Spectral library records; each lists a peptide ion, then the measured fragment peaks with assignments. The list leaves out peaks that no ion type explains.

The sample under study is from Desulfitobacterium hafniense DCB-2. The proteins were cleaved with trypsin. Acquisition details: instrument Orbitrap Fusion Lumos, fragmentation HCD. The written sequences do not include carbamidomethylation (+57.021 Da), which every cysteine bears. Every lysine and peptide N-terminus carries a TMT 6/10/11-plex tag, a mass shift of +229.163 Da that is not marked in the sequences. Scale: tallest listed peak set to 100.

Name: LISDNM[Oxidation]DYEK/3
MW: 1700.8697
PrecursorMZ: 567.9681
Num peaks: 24
136.077 58 Imm-Y
230.172 53 tag ion
263.072 6 internal M[Oxidation]D
315.262 13 a1
343.257 44 b1
376.279 85 y1
428.347 7 a2
456.342 42 b2
487.312 26 y2-H2O
505.322 100 y2
525.364 6 b3-H2O
543.375 21 b3
640.392 5 b4-H2O
650.376 4 y3-H2O
658.403 72 b4
668.387 38 y3
744.451 6 a5
754.435 7 b5-H2O
765.403 6 y4-H2O
772.446 52 b5
783.414 23 y4
855.484 3 b6-CH4SO
970.511 15 b7-CH4SO
1034.510 7 b7
Conf.: 99%

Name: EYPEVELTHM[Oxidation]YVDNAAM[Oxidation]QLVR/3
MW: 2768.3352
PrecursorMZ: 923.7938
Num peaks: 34
110.072 96 Imm-H
136.077 14 Imm-Y
158.094 10 y1-NH3
175.120 29 y1
215.140 10 internal LT
221.105 20 internal TH-H2O
227.105 14 internal PE
229.120 7 internal EV
230.172 71 tag ion
239.116 9 internal TH
326.173 9 internal PEV
331.221 14 a1
359.216 35 b1
455.216 8 internal PEVE
494.286 16 a2
515.334 8 y4
522.281 50 b2
669.410 8 y6-CH4SO
720.381 13 a4
740.447 7 y7-CH4SO
748.378 76 b4
819.452 20 a5
847.446 43 b5
854.490 37 y8-CH4SO
948.494 9 a6
969.519 40 y9-CH4SO
976.490 100 b6
1061.574 9 a7
1068.588 39 y10-CH4SO
1089.577 31 b7
1172.611 34 b8-H2O
1190.626 36 b8
1231.652 49 y11-CH4SO
1295.645 7 y11
Conf.: 99%

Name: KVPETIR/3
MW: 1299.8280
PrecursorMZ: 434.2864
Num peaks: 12
158.093 10 y1-NH3
175.120 46 y1
230.172 100 tag ion
294.220 22 b1++
343.755 20 b2++
389.253 14 y3
456.803 34 b4++
507.327 19 b5++
587.433 7 b1
598.324 7 y5-NH3
615.350 30 y5
714.419 10 y6
Conf.: 98%

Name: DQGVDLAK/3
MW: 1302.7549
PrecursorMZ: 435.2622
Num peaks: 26
157.099 1 internal GV
201.125 23 internal DL-CO
215.105 2 internal VD
229.120 3 internal DL
230.172 22 tag ion
272.127 1 internal GVD
345.201 23 b1
359.253 2 y1-NH3
376.280 66 y1
445.266 10 a2
447.317 95 y2
456.234 2 b2-NH3
473.261 32 b2
502.287 12 a3
512.272 1 b3-H2O
513.256 10 b3-NH3
530.282 100 b3
560.403 16 y3
601.357 16 a4
612.325 4 b4-NH3
629.352 14 b4
657.419 2 y4-H2O
675.430 18 y4
727.354 1 b5-NH3
744.379 72 b5
857.465 1 b6
Conf.: 99%